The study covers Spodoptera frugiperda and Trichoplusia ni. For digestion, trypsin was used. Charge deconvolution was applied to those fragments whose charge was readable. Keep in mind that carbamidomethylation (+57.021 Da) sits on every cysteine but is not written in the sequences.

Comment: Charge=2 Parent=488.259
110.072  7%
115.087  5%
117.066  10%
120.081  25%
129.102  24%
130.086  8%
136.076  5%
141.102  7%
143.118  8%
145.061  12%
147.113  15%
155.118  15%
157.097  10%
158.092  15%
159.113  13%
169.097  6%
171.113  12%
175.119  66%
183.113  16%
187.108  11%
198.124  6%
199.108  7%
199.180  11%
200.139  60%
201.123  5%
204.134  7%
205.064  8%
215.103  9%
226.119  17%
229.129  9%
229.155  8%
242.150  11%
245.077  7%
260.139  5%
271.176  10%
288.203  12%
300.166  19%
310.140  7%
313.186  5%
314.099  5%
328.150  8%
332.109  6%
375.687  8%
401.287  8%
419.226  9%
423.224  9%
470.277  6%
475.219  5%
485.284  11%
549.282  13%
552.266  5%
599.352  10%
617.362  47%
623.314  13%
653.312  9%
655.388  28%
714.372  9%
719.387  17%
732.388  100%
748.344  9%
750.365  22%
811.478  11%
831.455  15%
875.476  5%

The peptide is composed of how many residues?
Its length is 9 residues.

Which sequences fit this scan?
GSVDESLIR
Estimated probability: 0.99

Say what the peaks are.
732.388,y6
175.119,y1
617.362,y5
226.119,b3-18
158.092,y1-17
831.455,y7
145.061,b2
288.203,y2
117.066,a2
271.176,y2-17
599.352,y5-18
714.372,y6-18
401.287,y3
332.109,int. DES
314.099,int. DES-18